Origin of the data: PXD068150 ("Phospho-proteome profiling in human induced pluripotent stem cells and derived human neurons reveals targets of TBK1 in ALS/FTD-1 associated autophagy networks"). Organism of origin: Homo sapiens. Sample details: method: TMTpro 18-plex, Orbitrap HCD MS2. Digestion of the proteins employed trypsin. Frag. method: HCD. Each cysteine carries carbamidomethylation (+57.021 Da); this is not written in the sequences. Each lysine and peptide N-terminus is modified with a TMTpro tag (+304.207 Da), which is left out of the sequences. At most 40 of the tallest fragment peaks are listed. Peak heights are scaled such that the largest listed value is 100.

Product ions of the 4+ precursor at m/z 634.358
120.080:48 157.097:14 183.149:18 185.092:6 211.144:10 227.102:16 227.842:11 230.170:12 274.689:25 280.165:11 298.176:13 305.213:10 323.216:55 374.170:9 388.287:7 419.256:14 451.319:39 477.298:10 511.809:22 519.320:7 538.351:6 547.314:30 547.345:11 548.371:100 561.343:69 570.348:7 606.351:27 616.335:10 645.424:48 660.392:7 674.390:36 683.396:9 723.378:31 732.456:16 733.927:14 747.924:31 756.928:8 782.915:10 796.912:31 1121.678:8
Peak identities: 451.319 -> y1 +K; 548.371 -> y2 +P; 274.689 -> y2^2+; 645.424 -> y3 +P; 323.216 -> y3^2+; 732.456 -> y4 +S; 477.298 -> b3^2+ +SKE; 723.378 -> b7^2+; 796.912 -> b8^2+ +F; 511.809 -> b4-H3PO4^2+; 1121.678 -> b5-H3PO4; 561.343 -> b5-H3PO4^2+; 674.390 -> b7-H3PO4^2+; 747.924 -> b8-H3PO4^2+; 157.097 -> int(SP-CO); 183.149 -> int(PL-CO); 185.092 -> int(SP); 211.144 -> int(PL); 227.102 -> int(PE); 280.165 -> int(PLS-H2O); 298.176 -> int(PLS); 374.170 -> int(PEF); 120.080 -> imm(F); 305.213 -> intact tag
Candidates, best first:
1. SKES[+79.9663]VPEFPLSPPK 0.90
2. S[+79.9663]KESVPEFPLSPPK 0.05
The fragments leave the site open.
Explained intensity: 78%
Bonds covered: 7 of 13
Taxon: Homo sapiens